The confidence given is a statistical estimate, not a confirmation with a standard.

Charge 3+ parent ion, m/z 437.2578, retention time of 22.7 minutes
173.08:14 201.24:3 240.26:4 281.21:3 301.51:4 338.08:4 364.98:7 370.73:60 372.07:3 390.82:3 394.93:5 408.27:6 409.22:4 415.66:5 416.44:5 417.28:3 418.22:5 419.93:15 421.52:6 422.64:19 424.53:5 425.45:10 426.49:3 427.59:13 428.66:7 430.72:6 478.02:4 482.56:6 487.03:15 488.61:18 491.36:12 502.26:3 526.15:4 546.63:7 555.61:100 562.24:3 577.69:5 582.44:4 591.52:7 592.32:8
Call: SIHELEK(+57.02)IRK 0.65; alternatively SIHELE(+57.02)KIRK 0.15
Too few site-determining ions to place the modification firmly.
Protein match: Myosin-7 (Myh7, Q91Z83)
Position in protein: 1522-1531
Peaks accounted for under the best match: 173.08 is a2, 201.24 is b2, 338.08 is b3, 370.73 is y8+++, 416.44 is y3, 422.64 is y6++, 487.03 is y7++, 555.61 is y8++

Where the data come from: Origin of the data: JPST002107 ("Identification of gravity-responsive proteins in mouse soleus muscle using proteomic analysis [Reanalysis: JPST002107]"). Sample origin: Mus musculus. For digestion, trypsin was used. Measured on LTQ Orbitrap Elite. Fragment masses are of low resolution, good to about 0.5 m/z.